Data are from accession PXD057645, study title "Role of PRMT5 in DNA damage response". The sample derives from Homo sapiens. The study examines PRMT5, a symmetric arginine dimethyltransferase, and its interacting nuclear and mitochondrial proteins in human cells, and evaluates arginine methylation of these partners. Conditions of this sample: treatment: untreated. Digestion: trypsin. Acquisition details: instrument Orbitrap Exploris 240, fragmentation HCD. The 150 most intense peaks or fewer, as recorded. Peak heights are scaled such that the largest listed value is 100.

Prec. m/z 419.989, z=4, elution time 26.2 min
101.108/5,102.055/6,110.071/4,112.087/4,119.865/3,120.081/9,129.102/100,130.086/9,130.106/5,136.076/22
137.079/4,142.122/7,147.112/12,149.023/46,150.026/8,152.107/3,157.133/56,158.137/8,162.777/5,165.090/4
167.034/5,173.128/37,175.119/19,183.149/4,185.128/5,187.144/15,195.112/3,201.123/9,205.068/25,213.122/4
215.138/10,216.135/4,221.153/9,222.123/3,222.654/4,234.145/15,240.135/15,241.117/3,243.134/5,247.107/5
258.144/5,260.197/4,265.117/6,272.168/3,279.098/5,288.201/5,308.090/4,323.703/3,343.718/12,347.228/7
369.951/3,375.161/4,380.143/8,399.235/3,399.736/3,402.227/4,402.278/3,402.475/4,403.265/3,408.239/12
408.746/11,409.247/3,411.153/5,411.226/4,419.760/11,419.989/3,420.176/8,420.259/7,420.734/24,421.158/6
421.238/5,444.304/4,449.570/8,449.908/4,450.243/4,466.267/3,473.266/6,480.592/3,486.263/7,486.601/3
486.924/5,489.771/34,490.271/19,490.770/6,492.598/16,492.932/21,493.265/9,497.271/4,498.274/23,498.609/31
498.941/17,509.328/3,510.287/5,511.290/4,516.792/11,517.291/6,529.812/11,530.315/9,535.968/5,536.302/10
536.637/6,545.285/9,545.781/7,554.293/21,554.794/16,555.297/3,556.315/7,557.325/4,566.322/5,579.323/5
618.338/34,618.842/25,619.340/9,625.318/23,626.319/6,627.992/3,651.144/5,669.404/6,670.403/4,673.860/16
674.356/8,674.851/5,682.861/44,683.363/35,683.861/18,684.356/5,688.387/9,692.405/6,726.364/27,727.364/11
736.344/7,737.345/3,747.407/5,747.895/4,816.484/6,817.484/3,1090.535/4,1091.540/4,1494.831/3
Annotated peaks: 175.119 [y1 +R], 288.201 [y2 +L], 444.304 [y3 +R], 222.654 [y3^2+], 343.718 [y5^2+ +IE], 408.239 [y6^2+ +E], 489.771 [y7^2+ +Y], 554.293 [y8^2+ +E], 618.338 [y9^2+ +K], 682.861 [y10^2+ +E], 498.274 [y11^3+ +K], 535.968 [y12^3+ +I], 402.227 [y12^4+], 185.128 [b2 +AI], 556.315 [y4-17], 669.404 [y5-17], 399.235 [y6-18^2+], 545.285 [y8-18^2+], 673.860 [y10-18^2+], 213.122 [b4-17^2+], 157.133 [a2], 419.989 [prec^4+], 101.108 [K immonium], 102.055 [E immonium], 112.087 [R-17 immonium], 136.076 [Y immonium], 137.079 [Y immonium 13C], 158.137 [a2 13C], 402.475 [y12^4+ 13C], 490.271 [y7^2+ 13C], 490.770 [y7^2+ 13C2], 498.609 [y11^3+ 13C], 498.941 [y11^3+ 13C2], 545.781 [y8-18^2+ 13C], 554.794 [y8^2+ 13C], 555.297 [y8^2+ 13C2], 618.842 [y9^2+ 13C], 619.340 [y9^2+ 13C2], 670.403 [y5-17 13C], 674.356 [y10-18^2+ 13C], 683.363 [y10^2+ 13C], 683.861 [y10^2+ 13C2]
Suggested sequence: AIKEKEYEIERLR
Confidence: firm
Modified residues: none
Formula: C74H125N21O23
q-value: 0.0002
Protein match: Desmoplakin (DSP, P15924)
Protein positions: 1163-1175
Taxon: Homo sapiens
Measured neutral mass: 1675.927 Da